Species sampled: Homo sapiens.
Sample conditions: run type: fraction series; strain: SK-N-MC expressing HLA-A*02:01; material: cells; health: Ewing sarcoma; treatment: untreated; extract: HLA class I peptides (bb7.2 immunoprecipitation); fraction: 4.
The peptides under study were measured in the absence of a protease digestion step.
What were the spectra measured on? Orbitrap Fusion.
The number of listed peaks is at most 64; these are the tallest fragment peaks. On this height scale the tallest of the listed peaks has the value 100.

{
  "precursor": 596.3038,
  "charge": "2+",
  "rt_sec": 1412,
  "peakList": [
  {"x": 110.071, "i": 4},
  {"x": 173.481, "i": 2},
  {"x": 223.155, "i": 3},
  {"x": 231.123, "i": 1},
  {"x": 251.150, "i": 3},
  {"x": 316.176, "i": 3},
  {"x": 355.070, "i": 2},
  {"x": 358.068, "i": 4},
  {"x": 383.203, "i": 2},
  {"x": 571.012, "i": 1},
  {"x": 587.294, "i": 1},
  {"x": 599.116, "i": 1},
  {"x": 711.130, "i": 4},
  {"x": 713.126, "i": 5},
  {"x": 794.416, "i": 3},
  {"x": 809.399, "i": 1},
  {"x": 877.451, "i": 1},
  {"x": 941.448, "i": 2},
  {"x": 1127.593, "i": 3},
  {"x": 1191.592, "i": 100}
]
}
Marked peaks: 110.07 imm(H) | 223.16 a2 | 251.15 b2 | 383.20 y3 | 587.29 precursor-H2O²⁺ | 794.42 y7 | 809.40 b7 | 877.45 y8-CH4SO | 941.45 y8 | 1191.59 precursor
Proposed peptide: HLM(ox)PEGKHNL (probable, 90%)
PTMs: oxidation on M3
Calculated mass: 1190.5866 Da
Intensity explained: 82%
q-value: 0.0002
Protein: Serine hydrolase BPHL (BPHL, Q86WA6)
Protein positions: 265-274
Observed mass: 1190.593 Da
Stretches of unproven order: H1-L2, P4-K7, H8-L10